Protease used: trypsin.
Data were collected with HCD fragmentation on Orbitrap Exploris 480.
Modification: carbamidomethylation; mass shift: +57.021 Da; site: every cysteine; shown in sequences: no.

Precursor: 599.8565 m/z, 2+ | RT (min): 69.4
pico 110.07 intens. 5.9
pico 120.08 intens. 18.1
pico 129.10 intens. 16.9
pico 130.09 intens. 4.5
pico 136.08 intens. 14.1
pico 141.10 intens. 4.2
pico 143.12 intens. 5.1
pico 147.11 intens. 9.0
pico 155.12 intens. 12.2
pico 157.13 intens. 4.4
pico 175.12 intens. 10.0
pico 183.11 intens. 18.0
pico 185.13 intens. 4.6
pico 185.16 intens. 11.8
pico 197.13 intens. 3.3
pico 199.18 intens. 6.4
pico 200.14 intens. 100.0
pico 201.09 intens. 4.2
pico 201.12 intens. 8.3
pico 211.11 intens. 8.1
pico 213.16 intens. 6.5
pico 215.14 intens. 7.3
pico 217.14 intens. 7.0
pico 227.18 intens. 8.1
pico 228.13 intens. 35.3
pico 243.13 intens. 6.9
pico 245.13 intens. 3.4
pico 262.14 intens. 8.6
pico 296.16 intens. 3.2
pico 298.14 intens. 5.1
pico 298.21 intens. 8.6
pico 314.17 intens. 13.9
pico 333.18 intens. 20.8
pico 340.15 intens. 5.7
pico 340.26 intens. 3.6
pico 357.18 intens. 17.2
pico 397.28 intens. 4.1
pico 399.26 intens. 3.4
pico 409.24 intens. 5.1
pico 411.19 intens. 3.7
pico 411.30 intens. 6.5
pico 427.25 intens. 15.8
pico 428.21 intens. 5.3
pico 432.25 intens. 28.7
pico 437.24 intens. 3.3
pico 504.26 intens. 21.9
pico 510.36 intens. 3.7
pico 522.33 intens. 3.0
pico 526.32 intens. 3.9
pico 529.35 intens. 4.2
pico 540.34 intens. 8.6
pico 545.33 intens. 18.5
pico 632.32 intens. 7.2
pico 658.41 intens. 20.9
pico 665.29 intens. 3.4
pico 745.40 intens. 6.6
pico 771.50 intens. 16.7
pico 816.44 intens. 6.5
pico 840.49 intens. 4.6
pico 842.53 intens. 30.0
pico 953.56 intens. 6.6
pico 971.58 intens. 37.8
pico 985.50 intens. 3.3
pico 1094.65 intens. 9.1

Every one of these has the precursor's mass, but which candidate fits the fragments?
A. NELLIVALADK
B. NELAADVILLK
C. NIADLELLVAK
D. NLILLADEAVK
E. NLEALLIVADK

E

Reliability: near certain
Annotation: y1 147.11, y2 262.14, y3 333.18, y4 432.25, y5 545.33, y6 658.41, y7 771.50, y8 842.53, y9 971.58, b2 228.13, b3 357.18, b4 428.21, y1-H2O 129.10, y1-NH3 130.09, y9-H2O 953.56, b2-NH3 211.11, b3-NH3 340.15, b4-NH3 411.19, a2 200.14, int AL-CO 157.13, int AL 185.13, int IV-CO 185.16, int LL-CO 199.18, int EA 201.09, int IV 213.16, int LE-CO 215.14, int LL 227.18, int LE 243.13, int LEA-H2O 296.16, int ALL 298.21, int LEA 314.17, int LLI 340.26, int LIVA 397.28, int ALLI 411.30, int LEAL 427.25